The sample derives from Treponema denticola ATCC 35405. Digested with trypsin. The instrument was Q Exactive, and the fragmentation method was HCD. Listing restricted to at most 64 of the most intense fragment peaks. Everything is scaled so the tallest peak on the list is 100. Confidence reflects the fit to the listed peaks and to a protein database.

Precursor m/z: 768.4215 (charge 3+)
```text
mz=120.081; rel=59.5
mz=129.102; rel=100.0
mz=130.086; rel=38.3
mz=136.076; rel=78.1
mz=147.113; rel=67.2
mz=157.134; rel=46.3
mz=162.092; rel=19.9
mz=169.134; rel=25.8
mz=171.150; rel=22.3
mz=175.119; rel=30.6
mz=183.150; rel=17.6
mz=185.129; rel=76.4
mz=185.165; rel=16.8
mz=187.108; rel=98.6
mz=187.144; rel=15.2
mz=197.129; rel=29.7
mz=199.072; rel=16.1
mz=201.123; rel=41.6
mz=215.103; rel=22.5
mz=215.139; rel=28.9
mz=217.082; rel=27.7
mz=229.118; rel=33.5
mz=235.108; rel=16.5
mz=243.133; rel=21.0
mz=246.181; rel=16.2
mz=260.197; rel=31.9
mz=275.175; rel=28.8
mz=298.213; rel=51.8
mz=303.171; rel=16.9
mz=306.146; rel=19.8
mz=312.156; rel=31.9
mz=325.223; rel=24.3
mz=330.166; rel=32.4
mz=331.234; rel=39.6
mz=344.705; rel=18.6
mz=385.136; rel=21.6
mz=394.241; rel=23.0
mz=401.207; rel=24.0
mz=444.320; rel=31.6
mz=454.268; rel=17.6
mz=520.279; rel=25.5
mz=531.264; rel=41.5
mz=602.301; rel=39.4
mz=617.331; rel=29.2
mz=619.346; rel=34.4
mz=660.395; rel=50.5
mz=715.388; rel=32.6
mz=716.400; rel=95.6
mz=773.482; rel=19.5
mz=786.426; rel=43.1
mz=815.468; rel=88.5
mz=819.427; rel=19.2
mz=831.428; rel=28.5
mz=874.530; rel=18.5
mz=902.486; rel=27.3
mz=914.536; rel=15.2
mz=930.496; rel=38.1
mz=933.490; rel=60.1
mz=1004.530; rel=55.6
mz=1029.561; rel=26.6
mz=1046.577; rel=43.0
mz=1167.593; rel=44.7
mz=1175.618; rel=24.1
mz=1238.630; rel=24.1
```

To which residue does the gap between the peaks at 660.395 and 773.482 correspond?
It works out to 113.087, which fits leucine or isoleucine (L/I) (residue mass 113.084).

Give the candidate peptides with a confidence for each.
DVPVKEYVVVEGDTLSEIALK
Reliability: 0.99

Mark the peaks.
y1-H2O at 129.102, a2 at 187.108, int(PVKEYV) at 716.400, immonium Y at 136.076, y1 at 147.113, int(VVV) at 298.213, y6 at 660.395, y10 at 1046.577, y3 at 331.234, y1-NH3 at 130.086, b8 at 930.496, int(DTL) at 330.166, y2 at 260.197, b3 at 312.156, y4 at 444.320, int(PVKEY) at 617.331, b7 at 831.428, b9 at 1029.561, int(VKEY) at 520.279, int(PVK) at 325.223, y11 at 1175.618, int(SEIA) at 401.207, b2 at 215.103, y7 at 773.482, y8 at 874.530, int(PVKE) at 454.268

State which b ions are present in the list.
b2, b3, b7, b8 and b9.

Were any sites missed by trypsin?
missed=1; after K5.

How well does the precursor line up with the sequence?
The calculated m/z comes out at 768.4175, for an error of +5.2 ppm.

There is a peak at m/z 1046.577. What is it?
The m/z 1046.577 peak is y10, meaning the last 10 residues (GDTLSEIALK), charge 1+.